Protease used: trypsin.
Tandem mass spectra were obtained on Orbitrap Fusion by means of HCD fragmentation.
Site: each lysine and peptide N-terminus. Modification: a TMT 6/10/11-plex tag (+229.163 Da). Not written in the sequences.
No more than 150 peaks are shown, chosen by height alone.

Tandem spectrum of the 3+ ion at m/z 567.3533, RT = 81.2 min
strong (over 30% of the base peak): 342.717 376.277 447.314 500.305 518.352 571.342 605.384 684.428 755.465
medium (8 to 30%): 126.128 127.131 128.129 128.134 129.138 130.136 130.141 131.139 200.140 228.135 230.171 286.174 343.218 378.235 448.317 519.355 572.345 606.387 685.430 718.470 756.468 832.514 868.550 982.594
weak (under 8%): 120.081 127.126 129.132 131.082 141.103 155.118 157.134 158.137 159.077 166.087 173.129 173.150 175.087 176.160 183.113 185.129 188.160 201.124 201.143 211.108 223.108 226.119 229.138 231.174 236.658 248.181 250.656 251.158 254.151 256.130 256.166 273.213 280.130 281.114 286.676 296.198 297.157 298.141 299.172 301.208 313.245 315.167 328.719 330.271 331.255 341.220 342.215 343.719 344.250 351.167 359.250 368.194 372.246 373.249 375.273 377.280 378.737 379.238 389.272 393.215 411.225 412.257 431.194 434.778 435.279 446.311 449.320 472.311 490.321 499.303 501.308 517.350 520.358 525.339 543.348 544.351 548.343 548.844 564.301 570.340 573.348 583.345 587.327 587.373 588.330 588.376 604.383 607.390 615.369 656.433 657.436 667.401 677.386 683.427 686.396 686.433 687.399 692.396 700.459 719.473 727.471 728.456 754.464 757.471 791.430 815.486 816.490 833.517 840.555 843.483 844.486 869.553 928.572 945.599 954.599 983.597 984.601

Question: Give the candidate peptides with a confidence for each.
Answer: AAQALAINISAAK - secure, 99%

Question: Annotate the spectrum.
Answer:
reporter	126.128
reporter	127.126
reporter	127.131
reporter	128.129
reporter	128.134
reporter	129.132
reporter	129.138
reporter	130.136
reporter	130.141
int. SA-CO	131.082
reporter	131.139
int. AL-CO	157.134
int. AL-CO isotope	158.137
int. SA	159.077
int. IS-CO	173.129
int. IS-H2O	183.113
int. AL	185.129
int. IN-CO	200.140
int. IS	201.124
int. IN-CO isotope	201.143
int. IN	228.135
int. IN isotope	229.138
intact tag	230.171
intact tag isotope	231.174
int. ALA	256.166
a1	273.213
int. NIS-H2O	297.157
int. AIN	299.172
b1	301.208
int. NIS	315.167
int. INI	341.220
a2	344.250
y1-NH3	359.250
b2	372.246
b2 isotope	373.249
y1	376.277
y1 isotope	377.280
int. LAIN	412.257
y2	447.314
y2 isotope	448.317
y2 2nd isotope	449.320
a3	472.311
b3	500.305
b3 isotope	501.308
y3	518.352
y3 isotope	519.355
y3 2nd isotope	520.358
a4	543.348
a4 isotope	544.351
b4	571.342
b4 isotope	572.345
b4 2nd isotope	573.348
y4-H2O	587.373
y4-H2O isotope	588.376
y4	605.384
y4 isotope	606.387
y4 2nd isotope	607.390
a5	656.433
a5 isotope	657.436
b5-NH3	667.401
b5	684.428
b5 isotope	685.430
b5 2nd isotope	686.433
y5-H2O	700.459
y5	718.470
y5 isotope	719.473
a6	727.471
b6	755.465
b6 isotope	756.468
b6 2nd isotope	757.471
y6-NH3	815.486
y6-NH3 isotope	816.490
y6	832.514
y6 isotope	833.517
a7	840.555
b7	868.550
b7 isotope	869.553
y7-NH3	928.572
y7	945.599
a8	954.599
b8	982.594
b8 isotope	983.597
b8 2nd isotope	984.601

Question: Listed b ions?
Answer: b1, b2, b3, b4, b5, b6, b7 and b8.

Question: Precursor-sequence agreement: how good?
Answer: Calc. m/z 567.3539, error -1.0 ppm.

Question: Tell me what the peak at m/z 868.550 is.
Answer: m/z 868.550, ion b7, the first 7 residues (AAQALAI), charge 1+.

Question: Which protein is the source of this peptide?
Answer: Chaperonin containing TCP1 subunit 6 (CCT6, Q9VXQ5), residues 16 to 28.